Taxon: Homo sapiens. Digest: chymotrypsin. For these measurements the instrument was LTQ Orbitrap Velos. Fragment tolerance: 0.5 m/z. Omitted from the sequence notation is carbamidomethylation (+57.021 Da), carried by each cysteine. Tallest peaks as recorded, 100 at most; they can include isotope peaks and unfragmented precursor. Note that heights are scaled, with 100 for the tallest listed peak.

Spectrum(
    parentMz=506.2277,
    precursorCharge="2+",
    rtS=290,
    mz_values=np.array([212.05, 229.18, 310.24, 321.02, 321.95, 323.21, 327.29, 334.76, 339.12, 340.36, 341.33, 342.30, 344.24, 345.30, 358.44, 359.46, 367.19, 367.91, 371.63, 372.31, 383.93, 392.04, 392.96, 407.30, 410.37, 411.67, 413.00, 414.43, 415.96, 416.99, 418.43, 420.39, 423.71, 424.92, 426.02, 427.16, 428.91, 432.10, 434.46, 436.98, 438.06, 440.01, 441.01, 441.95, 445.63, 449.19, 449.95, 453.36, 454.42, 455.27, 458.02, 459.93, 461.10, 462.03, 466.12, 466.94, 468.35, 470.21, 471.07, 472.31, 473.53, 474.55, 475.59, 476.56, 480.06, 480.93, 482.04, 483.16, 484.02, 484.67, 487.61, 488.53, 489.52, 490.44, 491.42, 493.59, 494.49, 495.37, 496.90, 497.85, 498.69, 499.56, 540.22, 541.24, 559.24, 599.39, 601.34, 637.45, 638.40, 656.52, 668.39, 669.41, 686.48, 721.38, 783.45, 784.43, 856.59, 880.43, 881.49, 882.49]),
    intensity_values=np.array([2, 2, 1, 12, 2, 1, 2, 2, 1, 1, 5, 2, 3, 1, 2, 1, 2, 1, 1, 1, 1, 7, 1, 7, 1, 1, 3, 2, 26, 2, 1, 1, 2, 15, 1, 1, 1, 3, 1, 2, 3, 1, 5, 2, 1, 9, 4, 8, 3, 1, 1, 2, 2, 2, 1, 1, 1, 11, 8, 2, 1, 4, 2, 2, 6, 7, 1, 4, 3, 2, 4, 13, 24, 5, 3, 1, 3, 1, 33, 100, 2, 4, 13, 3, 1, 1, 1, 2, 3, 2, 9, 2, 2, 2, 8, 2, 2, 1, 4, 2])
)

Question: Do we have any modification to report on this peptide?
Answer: No, there is none to report.

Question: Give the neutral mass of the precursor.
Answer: The calculation (m/z − 1.00728) × 2 returns 1010.441 Da.

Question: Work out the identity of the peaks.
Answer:
- b2-NH3, 212.05
- b2, 229.18
- b3, 344.24
- b7^2, 415.96
- y7^2, 449.19
- y3, 453.36
- y3 13C, 454.42
- p-H2O^2, 496.90
- y4, 540.22
- y5, 668.39
- y5 13C, 669.41
- y6, 783.45
- y6 13C, 784.43

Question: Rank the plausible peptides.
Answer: NNDKSRDY [confident, 99%]

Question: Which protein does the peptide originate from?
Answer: Polypyrimidine tract-binding protein 2 (PTBP2, Q9UKA9), residues 265 to 272; the same sequence is also encoded elsewhere (other genes: 1).